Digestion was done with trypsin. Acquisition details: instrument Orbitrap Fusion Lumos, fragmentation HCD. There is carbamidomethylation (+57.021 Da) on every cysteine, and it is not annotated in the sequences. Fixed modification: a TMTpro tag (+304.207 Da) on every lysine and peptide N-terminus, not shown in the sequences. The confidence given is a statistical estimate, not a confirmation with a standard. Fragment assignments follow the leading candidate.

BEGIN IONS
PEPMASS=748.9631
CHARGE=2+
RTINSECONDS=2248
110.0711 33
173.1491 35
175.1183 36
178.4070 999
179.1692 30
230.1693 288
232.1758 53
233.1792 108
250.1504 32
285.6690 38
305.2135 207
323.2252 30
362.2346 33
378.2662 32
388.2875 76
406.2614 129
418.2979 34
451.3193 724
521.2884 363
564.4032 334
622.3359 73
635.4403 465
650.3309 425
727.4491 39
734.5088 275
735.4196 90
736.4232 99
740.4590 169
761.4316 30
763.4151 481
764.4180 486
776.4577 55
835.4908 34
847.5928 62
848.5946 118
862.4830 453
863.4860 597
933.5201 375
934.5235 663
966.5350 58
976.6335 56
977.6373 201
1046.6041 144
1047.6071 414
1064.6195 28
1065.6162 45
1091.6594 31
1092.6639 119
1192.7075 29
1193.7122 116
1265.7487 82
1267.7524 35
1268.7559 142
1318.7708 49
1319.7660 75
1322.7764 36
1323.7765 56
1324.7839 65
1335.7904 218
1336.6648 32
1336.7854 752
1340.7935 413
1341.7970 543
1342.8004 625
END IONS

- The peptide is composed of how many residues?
  The peptide has 8 residues.

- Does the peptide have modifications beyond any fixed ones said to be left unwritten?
  No modification to report.

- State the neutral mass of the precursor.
  Result 1495.912 Da; calc: (m/z − 1.00728) × 2.

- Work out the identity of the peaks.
  305.2135 intact tag, 378.2662 a1, 406.2614 b1, 451.3193 y1, 521.2884 b2, 564.4032 y2, 622.3359 a3, 635.4403 y3, 650.3309 b3, 734.5088 y4, 735.4196 a4, 763.4151 b4, 847.5928 y5, 862.4830 b5, 933.5201 b6, 976.6335 y6, 1046.6041 b7, 1091.6594 y7

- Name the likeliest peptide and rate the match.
  TDEIVALK (confidence 99%)

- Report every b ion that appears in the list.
  b1, b2, b3, b4, b5, b6 and b7.

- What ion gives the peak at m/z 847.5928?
  That peak, m/z 847.5928, is y5: the last 5 residues (IVALK), charge 1+.